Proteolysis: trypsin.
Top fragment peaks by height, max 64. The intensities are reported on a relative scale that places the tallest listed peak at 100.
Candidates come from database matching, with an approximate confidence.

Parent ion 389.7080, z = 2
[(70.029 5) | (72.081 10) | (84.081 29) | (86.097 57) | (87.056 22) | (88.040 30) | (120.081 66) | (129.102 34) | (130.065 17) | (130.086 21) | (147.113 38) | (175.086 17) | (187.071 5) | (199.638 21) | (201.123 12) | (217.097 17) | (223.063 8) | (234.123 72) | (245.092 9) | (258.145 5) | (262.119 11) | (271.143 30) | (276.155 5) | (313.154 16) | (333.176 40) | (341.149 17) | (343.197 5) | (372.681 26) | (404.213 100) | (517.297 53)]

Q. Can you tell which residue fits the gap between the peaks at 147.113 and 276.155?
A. Difference 129.042, in line with glutamate (E) (residue mass 129.043).

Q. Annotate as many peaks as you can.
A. y1 (147.11), y2 (276.16), y3 (333.18), y4 (404.21), y5 (517.30), b2 (262.12), y1-H2O (129.10), y1-NH3 (130.09), y2-H2O (258.15), b2-NH3 (245.09), a1 (87.06), a2 (234.12), internal GE (187.07), Imm-K-NH3 (84.08), Imm-L/I (86.10), Imm-F (120.08)

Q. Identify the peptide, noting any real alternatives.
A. NFLAGEK
Assignment confidence: confident, 99%
Competing matches: -

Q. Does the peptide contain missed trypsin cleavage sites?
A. Count: 0.

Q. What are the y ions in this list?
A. y1, y2, y3, y4 and y5.